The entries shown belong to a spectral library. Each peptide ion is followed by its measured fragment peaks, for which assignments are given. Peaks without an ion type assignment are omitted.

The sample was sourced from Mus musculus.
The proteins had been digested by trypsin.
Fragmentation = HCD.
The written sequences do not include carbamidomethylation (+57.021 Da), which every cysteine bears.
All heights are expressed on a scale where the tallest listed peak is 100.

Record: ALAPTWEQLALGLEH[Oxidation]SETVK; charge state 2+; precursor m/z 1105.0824
BEGIN PEAKS
159.092   11.01 imm W
185.129   12.68 b(2)
242.151   7.82 QL internal
256.167   8.35 b(3)
270.148   7.82 APT internal
563.303   8.21 y(5)
642.291   22.52 PTWEQ internal
699.345   8.14 y(6)-NH3
716.358   8.91 y(6)
755.374   13.72 PTWEQL internal
845.400   14.47 y(7)
897.448   13.37 b(8)
940.480   9.59 y(8)-H2O
958.491   23.21 y(8)
968.504   9.46 y(17)-H2O^2+
977.510   20.47 y(17)^2+
1010.535   17.81 b(9)
1015.506   100.00 y(9)
1081.559   16.51 b(10)
1096.578   14.40 parent-NH3^2+
1128.590   62.24 y(10)
1199.624   63.75 y(11)
1312.722   29.72 y(12)
1423.740   16.06 y(13)-NH3
1440.759   24.44 y(13)
1569.812   28.41 y(14)
END PEAKS
Match probability: 0.90

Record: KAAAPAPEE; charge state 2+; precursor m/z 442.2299
BEGIN PEAKS
70.066   100.00 imm P
84.045   24.42 imm E-H2O
84.081   92.24 imm K-NH3
102.055   20.78 imm E
130.050   19.52 y(1)-H2O
148.060   61.72 y(1)
240.135   7.69 AAP internal
259.093   25.84 y(2)-H2O
277.103   13.61 y(2)
311.173   10.89 AAAP internal
342.214   19.35 b(4)
356.145   19.67 y(3)-H2O
374.157   50.22 y(3)
395.191   9.12 PAPE internal
482.310   11.25 a(6)
510.304   51.99 b(6)
END PEAKS
Match probability: 0.98